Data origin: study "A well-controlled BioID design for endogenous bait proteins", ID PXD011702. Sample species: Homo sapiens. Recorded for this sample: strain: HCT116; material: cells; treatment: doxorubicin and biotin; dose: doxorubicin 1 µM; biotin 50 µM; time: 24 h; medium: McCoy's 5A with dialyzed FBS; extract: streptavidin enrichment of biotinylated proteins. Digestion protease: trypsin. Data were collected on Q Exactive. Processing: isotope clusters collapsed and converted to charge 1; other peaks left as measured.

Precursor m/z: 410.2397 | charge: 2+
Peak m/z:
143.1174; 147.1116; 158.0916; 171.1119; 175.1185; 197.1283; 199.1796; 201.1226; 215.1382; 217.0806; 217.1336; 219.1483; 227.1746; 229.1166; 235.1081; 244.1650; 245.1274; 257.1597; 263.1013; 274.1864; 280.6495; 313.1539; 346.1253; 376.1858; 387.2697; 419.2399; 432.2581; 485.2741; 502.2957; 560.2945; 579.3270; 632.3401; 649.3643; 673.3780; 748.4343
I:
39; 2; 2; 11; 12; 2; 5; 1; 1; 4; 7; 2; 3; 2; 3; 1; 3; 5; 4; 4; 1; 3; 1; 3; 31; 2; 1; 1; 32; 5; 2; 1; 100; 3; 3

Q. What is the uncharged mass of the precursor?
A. Taking the proton mass 1.00728 off the m/z and then multiplying by 2 gives 818.465 Da.

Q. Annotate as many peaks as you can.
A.
m/z 649.3643: y5
m/z 143.1174: a2
m/z 502.2957: y4
m/z 387.2697: y3
m/z 175.1185: y1
m/z 171.1119: b2
m/z 257.1597: y2-NH3
m/z 263.1013: internal FD
m/z 274.1864: y2
m/z 376.1858: internal FDI
m/z 748.4343: y6
m/z 235.1081: internal FD-CO
m/z 229.1166: internal DI
m/z 158.0916: y1-NH3
m/z 201.1226: internal DI-CO
m/z 632.3401: y5-NH3
m/z 485.2741: y4-NH3

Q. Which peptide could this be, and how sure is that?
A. AVFDIVR, 0.99

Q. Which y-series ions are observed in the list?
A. y1, y2, y3, y4, y5 and y6.

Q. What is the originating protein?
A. Erlin-1 (ERLIN1, O75477), residues 101 to 107.

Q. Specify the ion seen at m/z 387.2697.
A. For m/z 387.2697, the assignment is y3: the last 3 residues (IVR), charge 1+.